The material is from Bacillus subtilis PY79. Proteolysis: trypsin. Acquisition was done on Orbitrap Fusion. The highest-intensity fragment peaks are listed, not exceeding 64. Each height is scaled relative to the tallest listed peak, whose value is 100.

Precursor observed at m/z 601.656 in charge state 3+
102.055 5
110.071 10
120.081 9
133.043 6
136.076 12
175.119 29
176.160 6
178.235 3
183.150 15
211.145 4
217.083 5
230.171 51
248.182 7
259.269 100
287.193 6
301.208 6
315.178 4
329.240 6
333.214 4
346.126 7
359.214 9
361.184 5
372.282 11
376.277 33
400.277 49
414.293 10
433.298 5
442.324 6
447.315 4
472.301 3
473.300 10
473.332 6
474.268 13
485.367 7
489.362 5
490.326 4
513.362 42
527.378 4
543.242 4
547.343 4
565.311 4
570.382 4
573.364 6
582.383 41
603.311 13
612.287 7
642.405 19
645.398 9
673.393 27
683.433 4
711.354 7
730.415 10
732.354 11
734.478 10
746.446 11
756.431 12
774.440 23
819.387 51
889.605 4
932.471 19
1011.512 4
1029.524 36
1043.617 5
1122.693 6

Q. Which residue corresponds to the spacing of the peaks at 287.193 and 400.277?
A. Subtraction gives 113.084, which matches the residue mass of leucine or isoleucine (L/I) (113.084).

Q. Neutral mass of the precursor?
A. A neutral mass of 1801.946 Da follows from (m/z − 1.00728) × 3.

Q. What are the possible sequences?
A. [+229.1629]-GLIC[+57.0215]TPLSEEIADR
Assignment confidence: very strong, 99%

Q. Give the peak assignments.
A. 102.055 immonium E | 133.043 immonium C(cam) | 175.119 y(1) | 183.150 internal-PL-CO | 211.145 internal-PL | 217.083 internal-SE | 230.171 whole tag | 287.193 b(1) | 346.126 internal-SEE | 361.184 y(3) | 372.282 a(2) | 400.277 b(2) | 474.268 y(4) | 485.367 a(3) | 513.362 b(3) | 603.311 y(5) | 645.398 a(4) | 673.393 b(4) | 732.354 y(6) | 746.446 a(5) | 756.431 b(5)-H2O | 774.440 b(5) | 819.387 y(7) | 932.471 y(8) | 1011.512 y(9)-H2O | 1029.524 y(9)

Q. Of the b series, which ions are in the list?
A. b1, b2, b3, b4 and b5.

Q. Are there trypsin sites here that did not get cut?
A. Missed sites: 0.